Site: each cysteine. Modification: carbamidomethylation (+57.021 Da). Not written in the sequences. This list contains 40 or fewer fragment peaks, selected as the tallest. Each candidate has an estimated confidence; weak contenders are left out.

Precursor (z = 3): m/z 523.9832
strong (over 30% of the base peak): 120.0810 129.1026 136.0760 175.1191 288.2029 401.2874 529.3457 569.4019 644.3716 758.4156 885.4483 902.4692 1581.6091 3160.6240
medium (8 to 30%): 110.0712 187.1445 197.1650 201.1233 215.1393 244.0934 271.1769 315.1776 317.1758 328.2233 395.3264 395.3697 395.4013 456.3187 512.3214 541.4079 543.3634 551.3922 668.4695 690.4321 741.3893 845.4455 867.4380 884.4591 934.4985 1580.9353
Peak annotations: y(1) (175.12), LT-28 internal (187.14), LT internal (215.14), DQ internal (244.09), y(2)-17 (271.18), y(2) (288.20), LTL internal (328.22), y(3) (401.29), b(4) (456.32), y(4)-17 (512.32), y(4) (529.35), a(5) (541.41), b(5)-18 (551.39), b(5) (569.40), y(5) (644.37), b(6) (668.47), y(6)-17 (741.39), y(6) (758.42), y(7) (845.45), y(8)-18 (884.46), y(8)-17 (885.45), y(8) (902.47)
Putative peptide: KLTLLVGSNDQLIR
Est. probability: 0.99
PTMs: none | Precursor mass error: +1.8 ppm | Intensity explained: 66% | Backbone bonds with an ion: 10 of 13 | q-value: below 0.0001

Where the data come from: Species sampled: Schistosoma mansoni. The sample: material: esophageal fragment; time: adult, 45 days after mouse infection. The protease used was trypsin.